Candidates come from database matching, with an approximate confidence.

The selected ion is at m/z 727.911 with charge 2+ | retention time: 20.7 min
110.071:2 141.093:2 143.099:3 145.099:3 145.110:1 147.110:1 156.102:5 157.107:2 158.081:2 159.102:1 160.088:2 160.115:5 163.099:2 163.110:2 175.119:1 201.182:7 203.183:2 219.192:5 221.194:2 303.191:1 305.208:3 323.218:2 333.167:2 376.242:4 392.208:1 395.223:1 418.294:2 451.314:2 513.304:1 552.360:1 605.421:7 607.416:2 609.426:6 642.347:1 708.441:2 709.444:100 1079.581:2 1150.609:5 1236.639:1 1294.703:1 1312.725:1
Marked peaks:
y1	451.314
y2	552.360
b1	376.242
b2	513.304
b3	642.347
imm(H)	110.071
tag ion	305.208
Interpretation: (itraq8)-AHENFTK(itraq8)
Chance of being right: 0.90
Calculated monoisotopic mass: 1453.8139 Da | Intensity explained: 7% | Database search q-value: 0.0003 | Protein: Formin-binding protein 1-like protein (C7M84_016387, A0A3R7MMN6) | Location: 101-107 | Stretches of unproven order: N4-F5

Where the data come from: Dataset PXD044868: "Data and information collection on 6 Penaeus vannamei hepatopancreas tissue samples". This sample is of Penaeus vannamei origin. Experimental condition: material: hepatopancreas; treatment: white spot syndrome virus infection; time: 12 h post infection. Peptides were generated by digestion with trypsin. The measurements were made on Q Exactive HF.